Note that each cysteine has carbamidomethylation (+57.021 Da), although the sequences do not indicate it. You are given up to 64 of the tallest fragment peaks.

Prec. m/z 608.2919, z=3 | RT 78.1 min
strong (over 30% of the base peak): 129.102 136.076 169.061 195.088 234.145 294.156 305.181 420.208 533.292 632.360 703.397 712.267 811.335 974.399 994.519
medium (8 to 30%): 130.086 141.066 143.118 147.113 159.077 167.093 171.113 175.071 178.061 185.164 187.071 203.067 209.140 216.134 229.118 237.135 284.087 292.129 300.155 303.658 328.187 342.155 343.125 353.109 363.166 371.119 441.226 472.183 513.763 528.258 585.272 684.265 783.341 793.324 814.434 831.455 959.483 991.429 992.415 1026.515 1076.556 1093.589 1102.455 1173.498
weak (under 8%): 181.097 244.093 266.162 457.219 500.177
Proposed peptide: EGDSFGHVYQAVIDASK (prob. 0.99)
Mods: none | Molecular formula: C80H119N21O28 | Theoretical neutral mass: 1821.8533 Da | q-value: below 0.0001 | Residues the ladder does not order: E1-G2, D3-H7
Ion assignments: 129.102 y(1)-H2O, 130.086 y(1)-NH3, 136.076 Imm-Y, 143.118 internal AV-CO, 147.113 y(1), 159.077 a(2), 167.093 internal GH-CO, 169.061 b(2)-H2O, 171.113 internal AV, 175.071 internal DS-CO, 187.071 b(2), 195.088 internal GH, 203.067 internal DS, 209.140 internal HV-CO, 216.134 y(2)-H2O, 229.118 internal ID, 234.145 y(2), 237.135 internal HV, 284.087 b(3)-H2O, 292.129 internal YQ, 294.156 internal GHV, 300.155 internal IDA, 305.181 y(3), 328.187 internal VID, 342.155 internal FGH, 363.166 internal YQA, 371.119 b(4)-H2O, 420.208 y(4), 441.226 internal FGHV, 457.219 internal GHVY, 528.258 internal HVYQ, 533.292 y(5), 632.360 y(6), 703.397 y(7), 712.267 b(7)-H2O, 811.335 b(8)-H2O, 814.434 y(8)-NH3, 831.455 y(8), 974.399 b(9)-H2O, 992.415 b(9), 994.519 y(9), 1076.556 y(10)-NH3, 1093.589 y(10), 1102.455 b(10)-H2O, 1173.498 b(11)-H2O

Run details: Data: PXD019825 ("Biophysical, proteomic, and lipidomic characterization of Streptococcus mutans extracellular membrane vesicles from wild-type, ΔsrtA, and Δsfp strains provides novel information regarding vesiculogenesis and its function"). The sample material stems from Streptococcus mutans serotype C. Recorded for this sample: material: cytoplasmic membrane; medium: Terleckyj defined medium; genotype: wild type. Peptides were produced with trypsin as the protease. Which instrument? Q Exactive HF.